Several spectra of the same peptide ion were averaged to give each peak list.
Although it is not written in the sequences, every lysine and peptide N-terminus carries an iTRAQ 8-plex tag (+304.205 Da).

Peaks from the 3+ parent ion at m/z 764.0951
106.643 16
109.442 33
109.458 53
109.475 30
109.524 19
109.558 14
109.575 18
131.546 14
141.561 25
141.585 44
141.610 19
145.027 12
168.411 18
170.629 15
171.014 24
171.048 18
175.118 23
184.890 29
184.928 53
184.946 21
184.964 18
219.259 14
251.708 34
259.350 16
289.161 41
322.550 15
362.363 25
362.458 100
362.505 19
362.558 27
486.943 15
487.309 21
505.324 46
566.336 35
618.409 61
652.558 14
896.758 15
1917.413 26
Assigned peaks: y1 (175.118), y2 (289.161), b2 (505.324), b3 (618.409), b2-H2O (487.309)
Proposed sequence: SLIPVVTNPSTGLVFGN[Deamidated]NR
Estimated confidence: 45%
Could also be: SLIPVVTN[Deamidated]PSTGLVFGNNR - 15%; other - 40%

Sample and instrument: The sample derives from Arabidopsis thaliana. Fragmentation | HCD.